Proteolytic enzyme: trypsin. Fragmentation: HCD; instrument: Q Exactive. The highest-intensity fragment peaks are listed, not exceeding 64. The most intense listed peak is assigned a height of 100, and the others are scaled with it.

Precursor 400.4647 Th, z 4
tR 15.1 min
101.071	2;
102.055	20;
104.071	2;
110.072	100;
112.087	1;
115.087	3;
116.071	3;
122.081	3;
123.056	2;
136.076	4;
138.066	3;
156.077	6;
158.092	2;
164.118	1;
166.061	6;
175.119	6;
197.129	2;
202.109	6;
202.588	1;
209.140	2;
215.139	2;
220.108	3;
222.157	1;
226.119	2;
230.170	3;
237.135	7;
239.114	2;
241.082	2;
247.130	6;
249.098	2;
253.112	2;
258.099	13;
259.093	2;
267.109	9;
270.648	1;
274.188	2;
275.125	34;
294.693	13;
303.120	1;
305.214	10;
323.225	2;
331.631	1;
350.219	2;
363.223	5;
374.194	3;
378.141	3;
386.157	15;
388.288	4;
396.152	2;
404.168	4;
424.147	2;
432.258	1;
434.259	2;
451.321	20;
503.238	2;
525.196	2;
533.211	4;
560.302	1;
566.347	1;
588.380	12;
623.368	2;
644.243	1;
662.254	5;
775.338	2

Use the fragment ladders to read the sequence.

The neutral mass is 1597.830 Da for the 4+ precursor at m/z 400.4647.

From a start of one proton (1.007), the b ions read from the N-terminal end:
b2 275.125: +274.118 = tentatively H + H
b3 404.168: +129.043 = E
b4 533.211: +129.043 = E
b5 662.254: +129.043 = E
b6 775.338: +113.084 = L/I
From: last b ion; to: whole peptide (MH+ - H2O); difference: 805.49 = an open gap

What the steps support is <274.118>EEEL<805.49>; they leave the rest open. L is written for L/I.

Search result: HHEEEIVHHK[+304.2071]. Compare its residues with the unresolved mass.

- HH: calculated 274.118, observed 274.118
- VHHK[+304.2071]: calculated 805.488, observed 805.49
Calculated mass 1597.829 Da; observed 1597.830 Da.

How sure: firm
Assignments: y1 451.321, y2 588.380, y2^2 294.693, y3^2 363.223, b2 275.125, b2^2 138.066, b3 404.168, b3^2 202.588, b4 533.211, b4^2 267.109, b5 662.254, b5^2 331.631, b6 775.338, b3-18 386.157, b5-18 644.243, a2 247.130, internal VH-28 209.140, internal VH 237.135, internal EE-18 241.082, internal EE 259.093, internal IVH 350.219, internal VHH 374.194, internal HEE-18 378.141, internal HEE 396.152, internal HEEE 525.196, immonium E 102.055, immonium H 110.072, tag ion 305.214